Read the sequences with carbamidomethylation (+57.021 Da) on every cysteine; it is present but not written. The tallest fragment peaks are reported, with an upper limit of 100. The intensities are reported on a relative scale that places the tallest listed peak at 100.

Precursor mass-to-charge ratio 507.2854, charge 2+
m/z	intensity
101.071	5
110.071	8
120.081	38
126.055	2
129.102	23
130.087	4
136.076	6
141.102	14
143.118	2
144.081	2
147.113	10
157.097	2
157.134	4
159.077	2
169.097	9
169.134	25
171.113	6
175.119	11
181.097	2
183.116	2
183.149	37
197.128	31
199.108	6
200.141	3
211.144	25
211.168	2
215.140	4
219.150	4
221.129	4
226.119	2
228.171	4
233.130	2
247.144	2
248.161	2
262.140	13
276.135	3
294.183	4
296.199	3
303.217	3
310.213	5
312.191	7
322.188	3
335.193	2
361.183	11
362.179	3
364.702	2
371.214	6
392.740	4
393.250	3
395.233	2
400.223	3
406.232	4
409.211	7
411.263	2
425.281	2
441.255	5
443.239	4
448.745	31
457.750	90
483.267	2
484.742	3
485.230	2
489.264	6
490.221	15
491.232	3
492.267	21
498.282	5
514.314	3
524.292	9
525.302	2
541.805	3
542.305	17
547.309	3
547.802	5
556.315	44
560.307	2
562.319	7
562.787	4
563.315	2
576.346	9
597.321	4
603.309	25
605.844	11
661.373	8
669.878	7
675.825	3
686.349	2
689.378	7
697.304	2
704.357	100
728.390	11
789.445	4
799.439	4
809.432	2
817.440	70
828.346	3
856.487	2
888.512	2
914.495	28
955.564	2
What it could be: {"VPLTIEGER": "very high"}
Calculated mass: 1012.5553 Da | Precursor error: +0.9 ppm | Matched intensity: 54% | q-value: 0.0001
Annotation:
| m/z | ion |
|---|---|
| 175.119 | y1 |
| 361.183 | y3 |
| 490.221 | y4 |
| 603.309 | y5 |
| 704.357 | y6 |
| 817.440 | y7 |
| 914.495 | y8 |
| 457.750 | y8++ |
| 197.128 | b2 |
| 310.213 | b3 |
| 411.263 | b4 |
| 686.349 | y6-H2O |
| 400.223 | y7-H2O++ |
| 448.745 | y8-H2O++ |
| 393.250 | b4-H2O |
| 169.134 | a2 |
| 498.282 | precursor-H2O++ |
| 183.149 | internal PL-CO |
| 211.144 | internal PL |
| 215.140 | internal LT |
| 294.183 | internal PLT-H2O |
| 312.191 | internal PLT |

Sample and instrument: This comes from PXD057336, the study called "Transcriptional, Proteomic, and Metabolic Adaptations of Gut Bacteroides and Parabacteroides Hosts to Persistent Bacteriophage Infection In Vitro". Peptides were produced with trypsin as the protease. Acquisition: HCD on Orbitrap Exploris 480.